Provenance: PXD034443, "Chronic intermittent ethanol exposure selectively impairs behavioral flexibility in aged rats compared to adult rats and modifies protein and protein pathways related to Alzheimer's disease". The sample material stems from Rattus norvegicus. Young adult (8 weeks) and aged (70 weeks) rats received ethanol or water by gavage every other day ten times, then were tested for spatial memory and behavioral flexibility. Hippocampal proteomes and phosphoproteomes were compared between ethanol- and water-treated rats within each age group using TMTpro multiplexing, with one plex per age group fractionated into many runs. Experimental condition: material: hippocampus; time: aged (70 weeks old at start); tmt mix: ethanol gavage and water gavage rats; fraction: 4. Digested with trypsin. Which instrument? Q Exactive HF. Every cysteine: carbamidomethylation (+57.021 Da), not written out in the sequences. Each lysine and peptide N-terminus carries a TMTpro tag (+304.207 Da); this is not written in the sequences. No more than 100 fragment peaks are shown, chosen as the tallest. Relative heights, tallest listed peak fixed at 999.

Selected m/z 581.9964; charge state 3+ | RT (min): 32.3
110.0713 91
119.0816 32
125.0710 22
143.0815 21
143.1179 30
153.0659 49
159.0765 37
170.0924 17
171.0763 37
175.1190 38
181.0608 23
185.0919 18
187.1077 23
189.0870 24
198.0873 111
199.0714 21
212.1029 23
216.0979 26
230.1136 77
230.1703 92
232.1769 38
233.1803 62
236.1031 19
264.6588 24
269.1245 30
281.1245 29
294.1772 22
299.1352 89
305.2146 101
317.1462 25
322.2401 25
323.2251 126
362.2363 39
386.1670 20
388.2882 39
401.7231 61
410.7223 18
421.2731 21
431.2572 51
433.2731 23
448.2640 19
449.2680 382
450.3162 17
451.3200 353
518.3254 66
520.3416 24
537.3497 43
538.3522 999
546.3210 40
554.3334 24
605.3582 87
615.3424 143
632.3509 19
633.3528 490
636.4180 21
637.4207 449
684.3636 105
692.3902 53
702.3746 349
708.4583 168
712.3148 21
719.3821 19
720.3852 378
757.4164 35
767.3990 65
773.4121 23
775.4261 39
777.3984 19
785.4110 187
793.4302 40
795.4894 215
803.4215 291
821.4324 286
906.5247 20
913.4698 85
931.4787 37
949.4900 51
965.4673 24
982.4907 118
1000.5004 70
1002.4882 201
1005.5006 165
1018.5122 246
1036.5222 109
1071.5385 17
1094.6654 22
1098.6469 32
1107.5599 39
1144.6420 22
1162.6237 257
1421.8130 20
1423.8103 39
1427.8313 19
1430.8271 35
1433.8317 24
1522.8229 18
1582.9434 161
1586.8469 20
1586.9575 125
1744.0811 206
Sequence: GSPSSTQSAVSK, 0.99
Modified residues: only the fixed ones
Elemental formula: C61[13C]14H128N16[15N]4O26
Calculated mass: 1742.9660 Da
Precursor error: +0.8 ppm
Intensity explained: 64%
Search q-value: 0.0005
Species: Rattus norvegicus
Precursor neutral mass: 1742.967 Da
Cleavage: one end was not made by the enzyme
Order not fixed by the main ion series: none
Ions assigned:
y1 +K: 451.3200
y2 +S: 538.3522
y3 +V: 637.4207
y4 +A: 708.4583
y5 +S: 795.4894
b1 +G: 362.2363
b2 +S: 449.2680
b3 +P: 546.3210
b4 +S: 633.3528
b5 +S: 720.3852
b6 +T: 821.4324
b7 +Q: 949.4900
b8 +S: 1036.5222
b9 +A: 1107.5599
y2-H2O: 520.3416
y6-NH3: 906.5247
b2-H2O: 431.2572
b4-H2O: 615.3424
b5-H2O: 702.3746
b6-H2O: 803.4215
b7-H2O: 931.4787
b8-H2O: 1018.5122
a2: 421.2731
a3: 518.3254
a4: 605.3582
a5: 692.3902
internal SA: 159.0765
internal ST-H2O: 171.0763
internal SP: 185.0919
internal VS: 187.1077
internal ST: 189.0870
internal QS-H2O: 198.0873
internal TQ-H2O: 212.1029
internal QS: 216.0979
internal TQ: 230.1136
internal STQ-H2O: 299.1352
internal STQ: 317.1462
intact tag: 305.2146